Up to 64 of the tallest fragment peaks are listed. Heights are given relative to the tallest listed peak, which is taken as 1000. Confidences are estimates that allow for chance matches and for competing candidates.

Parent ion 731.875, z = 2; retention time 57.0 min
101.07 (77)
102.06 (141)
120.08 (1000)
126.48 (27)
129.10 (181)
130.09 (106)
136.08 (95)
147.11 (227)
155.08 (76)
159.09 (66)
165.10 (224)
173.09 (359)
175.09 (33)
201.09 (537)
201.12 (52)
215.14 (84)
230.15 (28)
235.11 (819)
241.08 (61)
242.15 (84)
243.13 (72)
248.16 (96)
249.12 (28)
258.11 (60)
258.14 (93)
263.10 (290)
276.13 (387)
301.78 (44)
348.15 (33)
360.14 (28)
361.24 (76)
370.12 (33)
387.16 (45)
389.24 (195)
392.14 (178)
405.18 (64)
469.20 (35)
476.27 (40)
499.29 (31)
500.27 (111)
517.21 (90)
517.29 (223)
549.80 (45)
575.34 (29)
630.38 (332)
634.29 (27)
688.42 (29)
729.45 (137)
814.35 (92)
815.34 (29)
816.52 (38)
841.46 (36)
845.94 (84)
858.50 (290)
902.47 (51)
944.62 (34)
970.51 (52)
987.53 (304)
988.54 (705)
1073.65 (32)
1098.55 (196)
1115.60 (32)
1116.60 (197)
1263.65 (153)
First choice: AEFQEEVLQLEK
Reliability: 99%
Chemical formula: C65H103N15O23; Monoisotopic mass: 1461.7351 Da; Cleavages seen: 9 of 11; Protein match: Nucleosome assembly protein (SMACR_04506, A0A8S9A309); Residues: 208-219; Organism: Sordaria macrospora; Stretches of unproven order: A1-E2, L10-E11
Ion assignments:
* 101.07 = immonium Q
* 102.06 = immonium E
* 120.08 = immonium F
* 129.10 = y1-H2O
* 130.09 = y1-NH3
* 147.11 = y1
* 173.09 = a2
* 201.09 = b2
* 215.14 = internal LE-CO
* 242.15 = internal LQ
* 243.13 = internal LE
* 258.11 = internal QE
* 258.14 = y2-H2O
* 276.13 = internal FQ
* 348.15 = b3
* 389.24 = y3
* 405.18 = internal EFQ
* 499.29 = y4-H2O
* 500.27 = y4-NH3
* 517.29 = y4
* 630.38 = y5
* 729.45 = y6
* 841.46 = y7-NH3
* 858.50 = y7
* 970.51 = y8-NH3
* 987.53 = y8
* 1098.55 = y9-NH3
* 1115.60 = y9

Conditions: Organism(s): Sordaria macrospora. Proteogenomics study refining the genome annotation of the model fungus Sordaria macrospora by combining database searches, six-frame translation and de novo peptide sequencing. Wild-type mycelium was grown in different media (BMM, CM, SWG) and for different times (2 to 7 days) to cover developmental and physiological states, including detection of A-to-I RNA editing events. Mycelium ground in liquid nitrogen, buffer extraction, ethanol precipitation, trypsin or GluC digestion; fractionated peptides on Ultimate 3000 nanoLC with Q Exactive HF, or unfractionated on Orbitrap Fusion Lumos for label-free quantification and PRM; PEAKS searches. Sample conditions: strain: R19027 (wild type); genotype: wild type; genome: PRJNA391581; material: mycelium; time: 7 days; medium: BMM liquid medium; method: trypsin digestion, pH 8. The sample was digested using trypsin.